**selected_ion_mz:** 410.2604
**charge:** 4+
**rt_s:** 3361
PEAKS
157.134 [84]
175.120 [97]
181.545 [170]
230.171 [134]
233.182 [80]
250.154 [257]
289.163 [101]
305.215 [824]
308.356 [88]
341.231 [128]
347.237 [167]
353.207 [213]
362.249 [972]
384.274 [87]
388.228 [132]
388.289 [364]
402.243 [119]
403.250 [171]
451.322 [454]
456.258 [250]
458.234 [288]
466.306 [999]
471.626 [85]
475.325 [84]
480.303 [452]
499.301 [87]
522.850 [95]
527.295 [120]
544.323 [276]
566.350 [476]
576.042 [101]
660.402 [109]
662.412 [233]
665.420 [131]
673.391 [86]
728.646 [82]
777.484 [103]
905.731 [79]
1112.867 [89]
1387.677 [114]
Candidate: ALRDAK[TMTpro]LDK[TMTpro] (secure)
Mods: a TMTpro tag on K6 and a TMTpro tag on K9
Calculated monoisotopic mass: 1637.0121 Da
Mass error: +0.2 ppm
Bond coverage: 6 of 8
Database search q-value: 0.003
Neutral mass: 1637.012 Da
Stretches of unproven order: A1-R3
Annotated peaks: 157.134 (a2), 305.215 (cleaved tag), 341.231 (b3), 451.322 (y1), 456.258 (b4), 480.303 (b6++), 499.301 (a5), 527.295 (b5), 566.350 (y2), 662.412 (y3-NH3)

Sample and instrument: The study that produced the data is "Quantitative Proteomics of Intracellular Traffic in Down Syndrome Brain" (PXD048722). Organism(s): Mus musculus. The enzyme used for digestion was trypsin. Tandem mass spectra were obtained on Orbitrap Fusion.